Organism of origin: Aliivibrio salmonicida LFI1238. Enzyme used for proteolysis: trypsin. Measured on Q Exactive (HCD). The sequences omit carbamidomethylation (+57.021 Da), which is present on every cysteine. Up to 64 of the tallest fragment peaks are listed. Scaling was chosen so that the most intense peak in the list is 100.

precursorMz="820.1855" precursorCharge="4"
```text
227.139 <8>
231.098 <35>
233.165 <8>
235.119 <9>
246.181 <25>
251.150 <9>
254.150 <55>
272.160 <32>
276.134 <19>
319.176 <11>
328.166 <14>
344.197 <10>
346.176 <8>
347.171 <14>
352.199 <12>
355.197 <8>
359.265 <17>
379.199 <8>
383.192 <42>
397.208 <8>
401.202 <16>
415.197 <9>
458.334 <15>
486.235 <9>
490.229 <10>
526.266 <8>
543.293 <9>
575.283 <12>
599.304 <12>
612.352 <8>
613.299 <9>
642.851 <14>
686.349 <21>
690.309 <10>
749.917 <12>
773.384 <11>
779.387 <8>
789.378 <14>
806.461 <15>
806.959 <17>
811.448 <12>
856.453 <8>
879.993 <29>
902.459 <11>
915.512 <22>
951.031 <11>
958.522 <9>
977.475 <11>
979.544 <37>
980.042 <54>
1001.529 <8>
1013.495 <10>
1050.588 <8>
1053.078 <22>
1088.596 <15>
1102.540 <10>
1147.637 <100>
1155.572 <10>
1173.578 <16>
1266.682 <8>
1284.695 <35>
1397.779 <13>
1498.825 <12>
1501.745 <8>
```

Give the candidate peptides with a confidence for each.
- GITEPTPTFSAAFGAAFLTLHPTQYAEVLVK (99%)

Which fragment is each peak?
internal-TE	231.098
internal-HP	235.119
y2+	246.181
internal-LH	251.150
b3-H2O+	254.150
b3+	272.160
internal-AFG	276.134
internal-PTF-H2O	328.166
internal-PTF	346.176
internal-AAFG	347.171
internal-TLH	352.199
y3+	359.265
b4-H2O+	383.192
internal-PTPT	397.208
b4+	401.202
y4+	458.334
internal-PTQY	490.229
internal-PTFSAA	575.283
b6+	599.304
y11++	642.851
internal-PTQYAE	690.309
y13++	749.917
b8-H2O+	779.387
y14++	806.461
y14++ M+1	806.959
y15++	879.993
y16++	915.512
y17++	951.031
y18++	979.544
y18++ M+1	980.042
b10-H2O+	1013.495
y9+	1050.588
y19++	1053.078
y20++	1088.596
b11+	1102.540
y10+	1147.637
b12-H2O+	1155.572
b12+	1173.578
y11-H2O+	1266.682
y11+	1284.695
y12+	1397.779
y13+	1498.825
b16-H2O+	1501.745